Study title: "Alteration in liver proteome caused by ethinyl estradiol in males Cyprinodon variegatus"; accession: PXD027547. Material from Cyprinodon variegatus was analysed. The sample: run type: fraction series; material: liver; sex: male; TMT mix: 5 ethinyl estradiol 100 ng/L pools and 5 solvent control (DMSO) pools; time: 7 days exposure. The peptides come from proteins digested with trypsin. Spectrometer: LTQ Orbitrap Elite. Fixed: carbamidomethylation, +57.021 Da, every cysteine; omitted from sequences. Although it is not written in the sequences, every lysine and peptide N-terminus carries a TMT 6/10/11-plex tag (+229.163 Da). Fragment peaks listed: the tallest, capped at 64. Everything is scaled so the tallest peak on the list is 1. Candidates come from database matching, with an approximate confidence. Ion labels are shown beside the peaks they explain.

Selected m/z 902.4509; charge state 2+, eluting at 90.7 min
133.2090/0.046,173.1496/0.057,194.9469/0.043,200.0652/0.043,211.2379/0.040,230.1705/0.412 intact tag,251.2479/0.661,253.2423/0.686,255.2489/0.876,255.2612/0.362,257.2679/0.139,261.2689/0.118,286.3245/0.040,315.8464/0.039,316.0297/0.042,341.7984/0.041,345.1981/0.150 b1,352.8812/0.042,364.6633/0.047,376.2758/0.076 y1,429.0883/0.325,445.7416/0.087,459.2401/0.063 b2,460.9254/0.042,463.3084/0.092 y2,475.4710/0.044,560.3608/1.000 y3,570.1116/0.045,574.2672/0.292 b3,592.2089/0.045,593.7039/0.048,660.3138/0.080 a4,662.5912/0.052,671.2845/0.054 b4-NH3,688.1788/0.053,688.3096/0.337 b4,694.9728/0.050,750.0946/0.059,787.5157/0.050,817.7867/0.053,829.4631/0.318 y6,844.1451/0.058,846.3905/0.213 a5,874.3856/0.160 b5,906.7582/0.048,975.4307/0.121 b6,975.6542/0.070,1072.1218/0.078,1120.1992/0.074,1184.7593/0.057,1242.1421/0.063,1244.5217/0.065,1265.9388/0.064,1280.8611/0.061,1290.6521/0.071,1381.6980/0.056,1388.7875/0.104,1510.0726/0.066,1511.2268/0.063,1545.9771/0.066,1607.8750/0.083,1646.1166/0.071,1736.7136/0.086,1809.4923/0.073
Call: DNDNWTPGDPSK
Confidence in the match: 99%
Modifications: only the fixed ones
Share of listed intensity explained: 37%
Observed mass: 1802.887 Da